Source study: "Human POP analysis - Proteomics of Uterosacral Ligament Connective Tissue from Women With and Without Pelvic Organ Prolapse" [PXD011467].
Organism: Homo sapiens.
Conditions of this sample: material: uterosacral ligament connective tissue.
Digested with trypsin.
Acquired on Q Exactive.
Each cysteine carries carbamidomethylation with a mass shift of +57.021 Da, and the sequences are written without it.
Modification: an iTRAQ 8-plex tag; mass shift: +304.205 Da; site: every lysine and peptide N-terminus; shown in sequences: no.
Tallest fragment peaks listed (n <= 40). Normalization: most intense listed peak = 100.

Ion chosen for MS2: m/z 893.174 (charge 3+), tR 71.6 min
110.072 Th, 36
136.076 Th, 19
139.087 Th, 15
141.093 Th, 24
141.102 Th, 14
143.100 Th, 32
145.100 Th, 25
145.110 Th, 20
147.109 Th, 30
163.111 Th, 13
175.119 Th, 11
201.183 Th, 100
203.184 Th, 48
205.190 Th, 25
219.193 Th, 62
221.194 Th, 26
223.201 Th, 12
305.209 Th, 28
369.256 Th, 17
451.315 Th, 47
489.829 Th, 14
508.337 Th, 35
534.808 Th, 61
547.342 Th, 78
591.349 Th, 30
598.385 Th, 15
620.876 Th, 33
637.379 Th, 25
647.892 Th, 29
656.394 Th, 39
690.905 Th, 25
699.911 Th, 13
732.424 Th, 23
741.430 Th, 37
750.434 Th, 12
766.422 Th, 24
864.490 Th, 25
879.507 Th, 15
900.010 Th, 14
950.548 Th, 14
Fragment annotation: 451.32 is y1 +K, 508.34 is y2 +G, 637.38 is y3 +E, 766.42 is y4 +E, 879.51 is y5 +L, 950.55 is y6 +A, 369.26 is b1++ +K, 489.83 is b3++ +LQ, 547.34 is b4++ +D, 620.88 is b5++ +F, 656.39 is b6++ +A, 699.91 is b7++ +S, 750.43 is b8++ +T, 864.49 is b10++ +VE, 900.01 is b11++ +A, 690.91 is b7-H2O++, 741.43 is b8-H2O++, 305.21 is whole tag
First choice: KLQDFASTVEALEEGK (confidence 0.99)
Mods: only the fixed ones; Formula: C98[13C]21H197N28[15N]3O37; Share of listed intensity explained: 42%; From protein: Myosin-11 (MYH11, P35749); Residues whose order the peaks leave open: L2-Q3, V9-E10